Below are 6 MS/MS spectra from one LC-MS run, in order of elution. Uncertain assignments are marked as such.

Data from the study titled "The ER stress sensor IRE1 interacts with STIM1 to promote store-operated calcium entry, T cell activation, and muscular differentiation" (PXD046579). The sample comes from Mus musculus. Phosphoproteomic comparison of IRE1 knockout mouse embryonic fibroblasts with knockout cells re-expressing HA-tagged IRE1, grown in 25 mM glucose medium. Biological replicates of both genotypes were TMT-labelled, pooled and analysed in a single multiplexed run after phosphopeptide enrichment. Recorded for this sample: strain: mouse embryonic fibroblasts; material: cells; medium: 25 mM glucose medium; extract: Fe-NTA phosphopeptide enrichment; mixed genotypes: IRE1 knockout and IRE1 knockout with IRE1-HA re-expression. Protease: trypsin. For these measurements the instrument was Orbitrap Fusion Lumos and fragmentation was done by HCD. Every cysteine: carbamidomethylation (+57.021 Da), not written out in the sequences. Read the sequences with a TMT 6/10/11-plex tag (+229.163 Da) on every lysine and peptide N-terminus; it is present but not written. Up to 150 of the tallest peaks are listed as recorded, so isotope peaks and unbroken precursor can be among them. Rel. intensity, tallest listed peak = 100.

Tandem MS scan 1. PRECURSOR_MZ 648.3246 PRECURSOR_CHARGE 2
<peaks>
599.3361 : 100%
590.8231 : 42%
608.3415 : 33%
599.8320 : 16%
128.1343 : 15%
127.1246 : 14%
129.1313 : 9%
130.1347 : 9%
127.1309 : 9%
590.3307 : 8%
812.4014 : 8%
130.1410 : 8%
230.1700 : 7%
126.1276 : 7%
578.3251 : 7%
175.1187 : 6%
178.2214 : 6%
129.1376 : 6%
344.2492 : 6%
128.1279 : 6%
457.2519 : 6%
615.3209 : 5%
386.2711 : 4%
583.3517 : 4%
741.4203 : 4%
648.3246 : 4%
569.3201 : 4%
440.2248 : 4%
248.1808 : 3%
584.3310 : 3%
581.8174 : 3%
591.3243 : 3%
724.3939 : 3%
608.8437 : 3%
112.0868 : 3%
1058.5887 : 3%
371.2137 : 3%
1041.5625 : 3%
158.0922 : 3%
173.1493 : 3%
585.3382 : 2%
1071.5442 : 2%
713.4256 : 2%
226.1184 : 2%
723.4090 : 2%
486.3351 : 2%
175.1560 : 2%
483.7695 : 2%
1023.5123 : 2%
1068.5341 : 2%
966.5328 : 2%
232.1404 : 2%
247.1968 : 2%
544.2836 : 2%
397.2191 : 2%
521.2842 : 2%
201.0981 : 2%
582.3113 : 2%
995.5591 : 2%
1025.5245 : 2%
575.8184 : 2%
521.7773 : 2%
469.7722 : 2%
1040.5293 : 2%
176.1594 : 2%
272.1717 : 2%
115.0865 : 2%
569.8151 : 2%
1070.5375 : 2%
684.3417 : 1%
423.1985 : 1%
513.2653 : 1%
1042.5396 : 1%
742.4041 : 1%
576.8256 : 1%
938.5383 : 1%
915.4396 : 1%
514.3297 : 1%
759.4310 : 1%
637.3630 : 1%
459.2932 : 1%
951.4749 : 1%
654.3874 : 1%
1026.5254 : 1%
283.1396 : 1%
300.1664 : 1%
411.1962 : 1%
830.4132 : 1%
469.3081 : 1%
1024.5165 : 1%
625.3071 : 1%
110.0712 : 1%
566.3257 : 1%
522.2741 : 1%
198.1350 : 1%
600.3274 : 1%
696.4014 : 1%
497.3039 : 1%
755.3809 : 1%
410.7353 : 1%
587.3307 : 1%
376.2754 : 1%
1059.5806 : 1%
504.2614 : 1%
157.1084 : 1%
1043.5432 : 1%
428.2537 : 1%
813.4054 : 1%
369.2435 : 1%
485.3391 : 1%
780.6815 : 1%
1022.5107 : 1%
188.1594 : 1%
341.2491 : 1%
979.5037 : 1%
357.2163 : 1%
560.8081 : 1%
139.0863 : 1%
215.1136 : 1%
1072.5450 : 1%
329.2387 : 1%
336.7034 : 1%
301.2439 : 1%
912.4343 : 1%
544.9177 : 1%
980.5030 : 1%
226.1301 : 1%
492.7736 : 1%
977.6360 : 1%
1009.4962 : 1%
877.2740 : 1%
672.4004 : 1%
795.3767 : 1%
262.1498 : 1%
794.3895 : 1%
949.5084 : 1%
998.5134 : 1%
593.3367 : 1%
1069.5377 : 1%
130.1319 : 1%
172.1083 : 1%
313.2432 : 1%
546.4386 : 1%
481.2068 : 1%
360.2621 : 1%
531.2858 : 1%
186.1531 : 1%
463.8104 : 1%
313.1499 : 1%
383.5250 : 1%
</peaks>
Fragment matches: imm. R-NH3 = 112.0868, reporter ion = 126.1276, reporter ion = 127.1246, reporter ion = 127.1309, reporter ion = 128.1279, reporter ion = 128.1343, reporter ion = 129.1313, reporter ion = 129.1376, reporter ion = 130.1319, reporter ion = 130.1347, reporter ion = 130.1410, y1-H2O+ = 157.1084, y1-NH3+ = 158.0922, y1+ = 175.1187, y2-NH3+ = 215.1136, PQ internal = 226.1184, tag ion = 230.1700, y2+ = 232.1404, PQG internal = 283.1396, SPQ internal = 313.1499, b6-H3PO4++ = 371.2137, b1+ = 386.2711, b6-H2O++ = 411.1962, y4-NH3+ = 440.2248, y4+ = 457.2519, b8-H3PO4++ = 483.7695, a3+ = 486.3351, b3-NH3+ = 497.3039, b3+ = 514.3297, y5+ = 544.2836, b4-H3PO4+ = 583.3517, precursor-H3PO4++ = 599.3361, precursor-H3PO4++ M+1 = 599.8320, y6+ = 615.3209, precursor++ = 648.3246, b5-H3PO4+ = 654.3874, y7-H3PO4+ = 684.3417, b6-H3PO4+ = 741.4203, y8-H3PO4+ = 755.3809, y9-H3PO4+ = 812.4014, y9-H3PO4+ M+1 = 813.4054, b8-H3PO4+ = 966.5328
Putative IDs: {"RGAS[+79.9663]ASPQGR": "confident"}

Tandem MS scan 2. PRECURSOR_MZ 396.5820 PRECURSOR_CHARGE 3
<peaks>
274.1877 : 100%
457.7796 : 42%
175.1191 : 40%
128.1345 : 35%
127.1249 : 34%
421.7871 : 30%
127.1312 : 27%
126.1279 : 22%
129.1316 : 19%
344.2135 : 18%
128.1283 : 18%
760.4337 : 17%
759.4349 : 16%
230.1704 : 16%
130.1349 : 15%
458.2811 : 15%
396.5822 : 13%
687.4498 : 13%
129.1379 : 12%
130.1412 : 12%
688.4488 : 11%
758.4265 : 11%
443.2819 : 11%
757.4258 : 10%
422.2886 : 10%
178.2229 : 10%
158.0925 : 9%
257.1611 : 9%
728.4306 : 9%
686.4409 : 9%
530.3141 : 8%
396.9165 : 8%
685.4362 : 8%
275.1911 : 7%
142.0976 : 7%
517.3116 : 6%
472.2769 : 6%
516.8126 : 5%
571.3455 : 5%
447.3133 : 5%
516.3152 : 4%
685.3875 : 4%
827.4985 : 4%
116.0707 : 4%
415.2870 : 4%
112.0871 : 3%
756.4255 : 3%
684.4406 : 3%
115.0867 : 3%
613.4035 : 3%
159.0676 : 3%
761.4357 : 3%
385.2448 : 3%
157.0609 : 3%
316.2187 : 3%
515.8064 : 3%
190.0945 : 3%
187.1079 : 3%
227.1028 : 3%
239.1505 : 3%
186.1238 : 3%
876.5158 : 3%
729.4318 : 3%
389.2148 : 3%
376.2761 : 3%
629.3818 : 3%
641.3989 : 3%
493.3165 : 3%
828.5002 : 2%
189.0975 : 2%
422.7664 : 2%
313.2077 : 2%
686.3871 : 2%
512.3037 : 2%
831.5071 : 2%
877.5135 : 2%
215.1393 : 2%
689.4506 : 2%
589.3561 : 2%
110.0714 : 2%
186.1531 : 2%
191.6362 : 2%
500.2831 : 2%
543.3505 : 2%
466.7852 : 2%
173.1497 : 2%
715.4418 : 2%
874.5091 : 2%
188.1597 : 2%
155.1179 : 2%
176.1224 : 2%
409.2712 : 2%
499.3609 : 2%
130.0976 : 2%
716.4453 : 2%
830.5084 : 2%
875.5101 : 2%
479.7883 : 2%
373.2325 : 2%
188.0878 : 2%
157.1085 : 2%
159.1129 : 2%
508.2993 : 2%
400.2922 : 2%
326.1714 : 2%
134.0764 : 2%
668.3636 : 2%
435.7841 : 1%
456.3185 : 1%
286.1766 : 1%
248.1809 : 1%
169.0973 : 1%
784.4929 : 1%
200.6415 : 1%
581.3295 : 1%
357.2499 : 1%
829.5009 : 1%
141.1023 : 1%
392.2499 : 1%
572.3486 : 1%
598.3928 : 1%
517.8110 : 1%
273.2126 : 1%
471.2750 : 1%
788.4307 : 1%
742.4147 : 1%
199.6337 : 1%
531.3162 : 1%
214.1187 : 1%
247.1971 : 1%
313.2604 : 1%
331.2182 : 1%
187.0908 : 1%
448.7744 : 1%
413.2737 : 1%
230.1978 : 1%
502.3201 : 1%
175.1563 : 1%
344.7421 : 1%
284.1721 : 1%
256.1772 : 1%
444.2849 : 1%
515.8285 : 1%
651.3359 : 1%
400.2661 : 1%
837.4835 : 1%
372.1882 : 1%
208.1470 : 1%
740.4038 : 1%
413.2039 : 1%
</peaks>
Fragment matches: imm. R-NH3 = 112.0871, reporter ion = 126.1279, reporter ion = 127.1249, reporter ion = 127.1312, reporter ion = 128.1283, reporter ion = 128.1345, reporter ion = 129.1316, reporter ion = 129.1379, reporter ion = 130.1349, reporter ion = 130.1412, y1-H2O+ = 157.1085, y1-NH3+ = 158.0925, y1+ = 175.1191, y1+ M+1 = 176.1224, tag ion = 230.1704, y2-H2O+ = 256.1772, y2-NH3+ = 257.1611, y2+ = 274.1877, y2+ M+1 = 275.1911, precursor+++ = 396.5822, precursor+++ M+1 = 396.9165, y5+ = 530.3141, y5+ M+1 = 531.3162, b5+ = 715.4418, b5+ M+1 = 716.4453
Putative IDs: {"LTLTGAQVR": "possible"}

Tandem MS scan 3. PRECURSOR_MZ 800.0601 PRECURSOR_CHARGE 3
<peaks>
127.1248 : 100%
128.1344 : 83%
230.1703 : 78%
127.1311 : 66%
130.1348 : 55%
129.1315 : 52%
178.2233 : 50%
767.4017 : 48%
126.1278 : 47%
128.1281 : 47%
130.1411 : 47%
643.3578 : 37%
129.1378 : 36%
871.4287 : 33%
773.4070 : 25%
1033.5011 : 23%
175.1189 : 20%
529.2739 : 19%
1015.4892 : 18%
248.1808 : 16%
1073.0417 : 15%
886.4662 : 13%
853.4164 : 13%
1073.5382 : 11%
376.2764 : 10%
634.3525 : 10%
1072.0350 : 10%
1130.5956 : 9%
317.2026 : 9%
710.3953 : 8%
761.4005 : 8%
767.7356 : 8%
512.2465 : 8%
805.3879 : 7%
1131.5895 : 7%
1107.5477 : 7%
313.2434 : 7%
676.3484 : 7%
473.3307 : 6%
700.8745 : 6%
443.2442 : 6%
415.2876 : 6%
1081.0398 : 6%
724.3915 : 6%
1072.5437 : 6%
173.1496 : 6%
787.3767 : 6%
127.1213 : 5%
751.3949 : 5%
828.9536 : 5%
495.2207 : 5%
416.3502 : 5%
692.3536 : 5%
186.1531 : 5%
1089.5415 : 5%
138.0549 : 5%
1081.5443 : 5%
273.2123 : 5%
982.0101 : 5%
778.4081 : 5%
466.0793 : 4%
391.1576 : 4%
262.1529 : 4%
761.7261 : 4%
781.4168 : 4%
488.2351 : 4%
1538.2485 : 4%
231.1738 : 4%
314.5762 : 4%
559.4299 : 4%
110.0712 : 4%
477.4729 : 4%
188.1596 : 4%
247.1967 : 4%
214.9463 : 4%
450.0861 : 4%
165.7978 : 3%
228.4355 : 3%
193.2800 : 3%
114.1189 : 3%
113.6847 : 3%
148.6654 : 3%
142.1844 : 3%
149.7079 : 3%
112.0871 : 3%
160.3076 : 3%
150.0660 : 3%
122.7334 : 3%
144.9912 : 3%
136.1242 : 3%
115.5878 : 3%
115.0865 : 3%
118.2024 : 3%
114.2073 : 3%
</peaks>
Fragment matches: imm. R-NH3 = 112.0871, reporter ion = 126.1278, reporter ion = 127.1213, reporter ion = 127.1248, reporter ion = 127.1311, reporter ion = 128.1281, reporter ion = 128.1344, reporter ion = 129.1315, reporter ion = 129.1378, reporter ion = 130.1348, reporter ion = 130.1411, y1+ = 175.1189, tag ion = 230.1703, tag ion M+1 = 231.1738, b1+ = 317.2026, b3-H2O+ = 443.2442, y4-NH3+ = 512.2465, y4+ = 529.2739, y10-H3PO4++ = 634.3525, b5+ = 676.3484, b10++ = 724.3915, precursor-H3PO4+++ = 767.4017, precursor-H3PO4+++ M+1 = 767.7356, b6-H2O+ = 787.3767, b6+ = 805.3879, y8-H3PO4+ = 853.4164, b14-H3PO4++ = 886.4662, b8-H2O+ = 1015.4892, b8+ = 1033.5011
Putative IDs: {"SGSSQELDGKPSAS[+79.9663]PQER": "likely", "SGSSQELDGKPS[+79.9663]ASPQER": "unlikely"}
The peaks do not settle the modification site.

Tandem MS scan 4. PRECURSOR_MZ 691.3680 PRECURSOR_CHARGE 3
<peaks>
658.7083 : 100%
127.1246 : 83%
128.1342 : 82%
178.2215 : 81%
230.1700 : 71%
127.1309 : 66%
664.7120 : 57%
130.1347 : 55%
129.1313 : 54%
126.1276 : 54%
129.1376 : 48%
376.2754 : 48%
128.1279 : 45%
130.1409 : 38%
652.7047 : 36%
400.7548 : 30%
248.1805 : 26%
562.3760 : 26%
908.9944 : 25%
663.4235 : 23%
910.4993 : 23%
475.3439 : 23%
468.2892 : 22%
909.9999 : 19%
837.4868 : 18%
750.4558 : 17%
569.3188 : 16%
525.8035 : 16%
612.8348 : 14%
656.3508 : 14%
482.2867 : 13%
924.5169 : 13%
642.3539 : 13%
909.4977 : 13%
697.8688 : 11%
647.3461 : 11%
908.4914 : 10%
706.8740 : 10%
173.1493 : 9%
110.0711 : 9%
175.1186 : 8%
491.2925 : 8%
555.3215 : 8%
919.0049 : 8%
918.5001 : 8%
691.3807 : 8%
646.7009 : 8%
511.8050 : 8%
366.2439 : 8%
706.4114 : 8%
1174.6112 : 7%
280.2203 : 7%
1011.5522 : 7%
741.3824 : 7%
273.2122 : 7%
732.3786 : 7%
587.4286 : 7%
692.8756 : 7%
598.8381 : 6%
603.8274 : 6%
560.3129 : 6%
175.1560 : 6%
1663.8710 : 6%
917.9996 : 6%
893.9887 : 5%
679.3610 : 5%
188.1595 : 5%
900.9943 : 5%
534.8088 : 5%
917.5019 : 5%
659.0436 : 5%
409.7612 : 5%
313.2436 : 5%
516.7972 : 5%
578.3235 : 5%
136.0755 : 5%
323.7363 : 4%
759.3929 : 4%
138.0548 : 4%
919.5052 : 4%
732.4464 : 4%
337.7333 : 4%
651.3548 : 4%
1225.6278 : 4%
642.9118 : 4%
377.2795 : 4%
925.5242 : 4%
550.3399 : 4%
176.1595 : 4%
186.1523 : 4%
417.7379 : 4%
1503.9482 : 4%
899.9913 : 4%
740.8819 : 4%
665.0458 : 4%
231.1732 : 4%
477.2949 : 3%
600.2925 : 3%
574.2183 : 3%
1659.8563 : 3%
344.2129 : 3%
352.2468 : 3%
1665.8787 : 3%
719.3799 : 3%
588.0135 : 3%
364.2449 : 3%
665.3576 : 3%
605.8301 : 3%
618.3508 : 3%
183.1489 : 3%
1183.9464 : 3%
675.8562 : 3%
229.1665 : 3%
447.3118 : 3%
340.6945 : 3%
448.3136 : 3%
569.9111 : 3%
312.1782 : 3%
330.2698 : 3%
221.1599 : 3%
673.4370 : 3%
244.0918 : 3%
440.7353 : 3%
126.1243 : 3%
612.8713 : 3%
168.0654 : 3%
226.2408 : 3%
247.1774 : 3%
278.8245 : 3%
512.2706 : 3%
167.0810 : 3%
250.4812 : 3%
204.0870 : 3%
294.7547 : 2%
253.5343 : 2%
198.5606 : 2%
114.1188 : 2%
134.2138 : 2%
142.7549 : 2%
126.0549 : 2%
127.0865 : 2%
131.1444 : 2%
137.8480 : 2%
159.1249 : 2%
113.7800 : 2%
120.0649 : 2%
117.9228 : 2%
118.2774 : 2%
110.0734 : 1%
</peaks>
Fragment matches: reporter ion = 126.1243, reporter ion = 126.1276, reporter ion = 127.1246, reporter ion = 127.1309, reporter ion = 128.1279, reporter ion = 128.1342, reporter ion = 129.1313, reporter ion = 129.1376, reporter ion = 130.1347, reporter ion = 130.1409, reporter ion = 131.1444, imm. Y = 136.0755, tag ion = 230.1700, tag ion M+1 = 231.1732, b2++ = 337.7333, b3++ = 366.2439, y1+ = 376.2754, y1+ M+1 = 377.2795, b4-H3PO4++ = 400.7548, b4-H2O++ = 440.7353, y2+ = 475.3439, b5-H3PO4++ = 482.2867, b6-H3PO4++ = 525.8035, y3+ = 562.3760, b7-H3PO4++ = 569.3188, b1+ = 587.4286, b8-H3PO4++ = 612.8348, b9-H3PO4++ = 656.3508, precursor-H3PO4+++ = 658.7083, precursor-H3PO4+++ M+1 = 659.0436, y4+ = 663.4235, b10-H3PO4++ = 706.8740, y5-H2O+ = 732.4464, y5+ = 750.4558, y6+ = 837.4868, y7+ = 924.5169, y7+ M+1 = 925.5242, y8+ = 1011.5522, y9+ = 1174.6112
Putative IDs: {"KSGS[+79.9663]YSSSSTSVK": "confident"}

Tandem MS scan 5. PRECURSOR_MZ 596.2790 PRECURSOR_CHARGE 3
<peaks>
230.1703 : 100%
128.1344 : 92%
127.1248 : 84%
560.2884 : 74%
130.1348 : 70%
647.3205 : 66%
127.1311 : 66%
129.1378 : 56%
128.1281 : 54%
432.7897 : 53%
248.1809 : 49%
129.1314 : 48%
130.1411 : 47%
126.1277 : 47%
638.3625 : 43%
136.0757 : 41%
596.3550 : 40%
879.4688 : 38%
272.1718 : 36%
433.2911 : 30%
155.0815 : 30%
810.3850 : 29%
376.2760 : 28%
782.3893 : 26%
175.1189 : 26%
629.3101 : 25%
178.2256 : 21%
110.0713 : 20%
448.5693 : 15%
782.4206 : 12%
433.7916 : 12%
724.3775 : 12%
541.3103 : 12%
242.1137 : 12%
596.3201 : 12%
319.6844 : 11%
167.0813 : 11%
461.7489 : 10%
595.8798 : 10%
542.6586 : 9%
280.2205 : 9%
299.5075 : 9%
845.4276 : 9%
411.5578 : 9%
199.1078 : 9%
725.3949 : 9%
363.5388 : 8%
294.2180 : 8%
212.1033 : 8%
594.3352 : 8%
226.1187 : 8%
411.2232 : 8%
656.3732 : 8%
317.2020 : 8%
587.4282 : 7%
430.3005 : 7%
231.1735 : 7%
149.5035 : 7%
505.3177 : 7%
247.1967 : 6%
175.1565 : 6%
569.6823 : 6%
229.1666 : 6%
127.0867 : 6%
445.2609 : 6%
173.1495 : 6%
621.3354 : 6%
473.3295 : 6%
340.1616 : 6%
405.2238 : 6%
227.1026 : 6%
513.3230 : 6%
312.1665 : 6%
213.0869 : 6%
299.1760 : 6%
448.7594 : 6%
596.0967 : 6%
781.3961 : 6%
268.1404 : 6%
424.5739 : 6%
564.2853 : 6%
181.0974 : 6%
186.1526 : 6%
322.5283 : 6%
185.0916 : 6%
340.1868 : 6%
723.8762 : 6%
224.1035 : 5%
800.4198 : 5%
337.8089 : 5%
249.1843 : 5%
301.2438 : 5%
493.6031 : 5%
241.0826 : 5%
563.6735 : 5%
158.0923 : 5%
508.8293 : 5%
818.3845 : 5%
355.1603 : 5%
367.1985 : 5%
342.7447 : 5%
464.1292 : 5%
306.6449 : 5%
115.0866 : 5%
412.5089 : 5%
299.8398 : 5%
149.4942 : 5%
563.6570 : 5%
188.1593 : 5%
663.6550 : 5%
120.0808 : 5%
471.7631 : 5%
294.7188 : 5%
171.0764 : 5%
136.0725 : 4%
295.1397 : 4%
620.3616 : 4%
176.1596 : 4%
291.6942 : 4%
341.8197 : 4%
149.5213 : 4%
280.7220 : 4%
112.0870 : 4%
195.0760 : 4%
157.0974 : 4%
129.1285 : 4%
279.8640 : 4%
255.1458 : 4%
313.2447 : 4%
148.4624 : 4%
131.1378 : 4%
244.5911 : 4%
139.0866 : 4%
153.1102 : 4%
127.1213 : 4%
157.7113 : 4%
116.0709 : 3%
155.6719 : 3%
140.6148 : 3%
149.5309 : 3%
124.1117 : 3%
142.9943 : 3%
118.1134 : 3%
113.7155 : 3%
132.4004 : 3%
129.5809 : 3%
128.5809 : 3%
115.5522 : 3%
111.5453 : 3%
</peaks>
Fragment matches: imm. R-NH3 = 112.0870, reporter ion = 126.1277, reporter ion = 127.1213, reporter ion = 127.1248, reporter ion = 127.1311, reporter ion = 128.1281, reporter ion = 128.1344, reporter ion = 129.1285, reporter ion = 129.1314, reporter ion = 129.1378, reporter ion = 130.1348, reporter ion = 130.1411, reporter ion = 131.1378, imm. Y = 136.0757, y1-NH3+ = 158.0923, y1+ = 175.1189, PGS-H2O internal = 224.1035, tag ion = 230.1703, tag ion M+1 = 231.1735, PGS internal = 242.1137, y2-NH3+ = 255.1458, y2+ = 272.1718, b1+ = 317.2020, y6-H3PO4++ = 319.6844, b2+ = 445.2609, y5-H3PO4+ = 541.3103, b3+ = 560.2884, b4-H2O+ = 629.3101, y6-H3PO4+ = 638.3625, b4+ = 647.3205, y7-H3PO4+ = 725.3949, a5+ = 782.3893, y8-H3PO4+ = 782.4206, b5+ = 810.3850, y9-H3PO4+ = 879.4688
Putative IDs: {"SQDSYPGSPSLS[+79.9663]PR": "probable", "SQDSYPGSPS[+79.9663]LSPR": "unlikely"}
The peaks do not settle the modification site.

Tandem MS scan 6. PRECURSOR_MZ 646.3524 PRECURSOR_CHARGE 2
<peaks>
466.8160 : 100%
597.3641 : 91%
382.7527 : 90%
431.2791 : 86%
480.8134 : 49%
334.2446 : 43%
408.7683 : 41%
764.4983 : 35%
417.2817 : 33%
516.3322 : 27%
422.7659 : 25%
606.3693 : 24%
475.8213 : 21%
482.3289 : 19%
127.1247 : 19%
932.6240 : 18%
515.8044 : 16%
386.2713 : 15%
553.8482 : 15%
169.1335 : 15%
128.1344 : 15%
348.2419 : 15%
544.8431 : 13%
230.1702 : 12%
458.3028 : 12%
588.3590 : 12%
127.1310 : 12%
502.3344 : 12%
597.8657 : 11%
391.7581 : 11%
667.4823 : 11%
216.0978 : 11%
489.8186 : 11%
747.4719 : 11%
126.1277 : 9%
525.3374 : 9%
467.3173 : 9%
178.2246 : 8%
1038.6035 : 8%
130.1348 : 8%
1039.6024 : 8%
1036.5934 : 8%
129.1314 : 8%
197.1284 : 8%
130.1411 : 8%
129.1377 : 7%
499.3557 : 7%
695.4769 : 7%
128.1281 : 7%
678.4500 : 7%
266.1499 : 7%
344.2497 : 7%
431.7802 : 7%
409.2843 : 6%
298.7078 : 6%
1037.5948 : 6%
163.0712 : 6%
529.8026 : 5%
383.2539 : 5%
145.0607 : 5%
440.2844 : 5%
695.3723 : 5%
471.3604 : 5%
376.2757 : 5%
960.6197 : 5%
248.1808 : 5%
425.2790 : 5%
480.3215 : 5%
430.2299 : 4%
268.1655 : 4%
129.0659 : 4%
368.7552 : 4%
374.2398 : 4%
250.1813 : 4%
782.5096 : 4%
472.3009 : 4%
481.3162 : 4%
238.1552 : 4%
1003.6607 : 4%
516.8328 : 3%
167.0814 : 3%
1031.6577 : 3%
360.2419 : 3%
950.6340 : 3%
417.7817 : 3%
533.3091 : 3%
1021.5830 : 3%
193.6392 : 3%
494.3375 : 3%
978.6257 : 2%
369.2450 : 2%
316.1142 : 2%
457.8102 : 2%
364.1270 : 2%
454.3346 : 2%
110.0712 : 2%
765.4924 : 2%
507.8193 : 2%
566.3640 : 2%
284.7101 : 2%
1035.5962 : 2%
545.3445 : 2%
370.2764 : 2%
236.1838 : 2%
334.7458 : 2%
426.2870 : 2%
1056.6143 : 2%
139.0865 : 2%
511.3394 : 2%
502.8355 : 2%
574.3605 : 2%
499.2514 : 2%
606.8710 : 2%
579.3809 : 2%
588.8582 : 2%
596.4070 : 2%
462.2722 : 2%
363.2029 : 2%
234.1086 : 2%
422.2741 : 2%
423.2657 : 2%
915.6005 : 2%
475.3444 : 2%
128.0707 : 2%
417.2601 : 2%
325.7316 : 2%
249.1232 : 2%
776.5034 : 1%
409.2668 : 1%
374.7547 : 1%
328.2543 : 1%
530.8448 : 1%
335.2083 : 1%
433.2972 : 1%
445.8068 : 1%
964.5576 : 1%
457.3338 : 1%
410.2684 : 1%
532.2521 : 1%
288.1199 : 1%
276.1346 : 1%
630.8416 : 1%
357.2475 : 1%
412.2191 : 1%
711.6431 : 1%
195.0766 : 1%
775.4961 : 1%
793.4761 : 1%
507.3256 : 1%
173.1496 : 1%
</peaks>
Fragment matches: reporter ion = 126.1277, reporter ion = 127.1247, reporter ion = 127.1310, reporter ion = 128.1281, reporter ion = 128.1344, AG internal = 129.0659, reporter ion = 129.1314, reporter ion = 129.1377, reporter ion = 130.1348, reporter ion = 130.1411, y2-H2O+ = 145.0607, y2+ = 163.0712, PV-CO internal = 169.1335, PV internal = 197.1284, y3-H2O+ = 216.0978, tag ion = 230.1702, y3+ = 234.1086, PVA internal = 268.1655, PVS[+79.9663] internal = 364.1270, b5-H3PO4++ = 382.7527, b5-H3PO4++ M+1 = 383.2539, b1+ = 386.2713, y5-H2O+ = 412.2191, y5+ = 430.2299, b6-H3PO4++ = 431.2791, b6-H3PO4++ M+1 = 431.7802, a2+ = 471.3604, b7-H3PO4++ = 480.8134, b7-H3PO4++ M+1 = 481.3162, b2-NH3+ = 482.3289, y6-H3PO4+ = 499.2514, b2+ = 499.3557, b8-H3PO4++ = 516.3322, b8-H3PO4++ M+1 = 516.8328, b7++ = 529.8026, b9-H3PO4++ = 544.8431, b9-H3PO4++ M+1 = 545.3445, b3-NH3+ = 579.3809, b3+ = 596.4070, precursor-H3PO4++ = 597.3641, precursor-H3PO4++ M+1 = 597.8657, a4+ = 667.4823, b4-NH3+ = 678.4500, y8-H3PO4+ = 695.3723, b4+ = 695.4769, b5-H3PO4+ = 764.4983, b7-H3PO4+ = 960.6197, b8-H3PO4+ = 1031.6577
Putative IDs: {"RLPVS[+79.9663]PVAGS": "confident"}